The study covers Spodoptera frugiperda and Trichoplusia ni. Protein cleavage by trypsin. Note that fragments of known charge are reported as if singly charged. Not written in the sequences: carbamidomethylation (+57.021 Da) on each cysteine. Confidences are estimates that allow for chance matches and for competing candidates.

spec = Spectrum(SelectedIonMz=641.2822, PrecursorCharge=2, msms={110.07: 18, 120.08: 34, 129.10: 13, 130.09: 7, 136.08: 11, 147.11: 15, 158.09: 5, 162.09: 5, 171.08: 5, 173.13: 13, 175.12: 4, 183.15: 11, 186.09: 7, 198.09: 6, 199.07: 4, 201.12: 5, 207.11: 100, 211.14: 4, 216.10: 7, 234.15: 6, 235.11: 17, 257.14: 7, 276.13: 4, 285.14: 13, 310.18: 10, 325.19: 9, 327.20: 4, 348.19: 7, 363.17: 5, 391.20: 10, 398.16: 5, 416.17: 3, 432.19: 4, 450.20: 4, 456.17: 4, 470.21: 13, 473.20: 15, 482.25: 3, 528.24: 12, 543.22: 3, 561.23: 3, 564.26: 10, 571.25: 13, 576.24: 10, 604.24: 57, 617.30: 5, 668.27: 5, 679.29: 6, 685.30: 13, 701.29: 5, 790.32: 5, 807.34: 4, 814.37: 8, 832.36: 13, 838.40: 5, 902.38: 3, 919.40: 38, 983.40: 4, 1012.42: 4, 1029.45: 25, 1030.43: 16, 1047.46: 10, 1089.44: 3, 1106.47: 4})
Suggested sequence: SFQSFNTCYK [almost certain, 99%]
Modified residues: only the fixed ones | Molecular formula: C57H80N14O18S | Theoretical neutral mass: 1280.5496 Da | Explained intensity: 55% | Bond coverage: 8 of 9 | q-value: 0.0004 | Residues the ladder does not order: S1-F2
Marked peaks:
207.11	a2
919.40	y7
120.08	imm(F)
1029.45	y8-H2O
235.11	b2
1030.43	y8-NH3
147.11	y1
832.36	y6
129.10	y1-H2O
470.21	y3
571.25	y4
685.30	y5
136.08	imm(Y)
310.18	y2
1047.46	y8
130.09	y1-NH3
216.10	int. QS
198.09	int. QS-H2O
363.17	b3
668.27	y5-NH3
432.19	b4-H2O
450.20	b4
276.13	int. FQ
902.38	y7-NH3